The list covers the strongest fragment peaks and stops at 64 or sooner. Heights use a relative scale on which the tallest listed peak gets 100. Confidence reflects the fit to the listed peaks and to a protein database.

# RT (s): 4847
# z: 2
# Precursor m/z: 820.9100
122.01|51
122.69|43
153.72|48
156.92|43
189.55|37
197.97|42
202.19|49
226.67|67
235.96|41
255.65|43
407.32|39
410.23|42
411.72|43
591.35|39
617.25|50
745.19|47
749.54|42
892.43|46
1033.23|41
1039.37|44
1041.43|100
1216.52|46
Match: [+304.2071]-GAGTDEGC[+45.9877]LIEIL
Est. probability: 60%
Lower-ranked matches: n/a
Fragment assignments:
591.35: b4
892.43: b7
1041.43: b8

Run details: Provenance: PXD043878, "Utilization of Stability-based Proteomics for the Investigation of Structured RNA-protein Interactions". Derived from Homo sapiens. Sample details: strain: LNCaP; material: nuclear lysate. The peptides come from proteins digested with trypsin. Note that the data were acquired on Orbitrap Exploris 480 with HCD fragmentation.